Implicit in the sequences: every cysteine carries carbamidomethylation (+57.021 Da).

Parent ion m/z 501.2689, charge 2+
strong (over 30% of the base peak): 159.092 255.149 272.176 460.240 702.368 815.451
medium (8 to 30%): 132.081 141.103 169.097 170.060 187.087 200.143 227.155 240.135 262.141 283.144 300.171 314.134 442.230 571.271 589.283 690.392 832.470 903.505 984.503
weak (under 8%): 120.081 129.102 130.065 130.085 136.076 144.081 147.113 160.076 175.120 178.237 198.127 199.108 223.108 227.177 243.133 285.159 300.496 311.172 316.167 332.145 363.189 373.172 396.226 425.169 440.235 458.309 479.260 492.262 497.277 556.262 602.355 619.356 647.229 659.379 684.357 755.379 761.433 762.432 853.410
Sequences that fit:
#1 WIIEPTDK 0.50
#2 WILEPTDK 0.50
The I/L forms fit the peaks equally well.
Neutral mass: 1000.523 Da
Labelled peaks (first sequence):
129.10: y1-H2O
130.09: y1-NH3
147.11: y1
159.09: Imm-W
199.11: internal PT
227.18: internal II
243.13: internal IE
262.14: y2
272.18: a2
300.17: b2
314.13: internal PTD
363.19: y3
442.23: y4-H2O
460.24: y4
492.26: parent-H2O++
571.27: y5-H2O
589.28: y5
684.36: y6-H2O
702.37: y6
815.45: y7

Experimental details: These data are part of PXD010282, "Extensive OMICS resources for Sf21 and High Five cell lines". Species in the dataset: Spodoptera frugiperda and Trichoplusia ni. Conditions of this sample: strain: High Five; material: cells; extract: tryptic peptides, high pH reversed-phase prefractionated; method: MaxQuant Andromeda peak list, HCD FTMS. Enzyme: trypsin. Processing: isotope clusters collapsed and converted to charge 1; other peaks left as measured.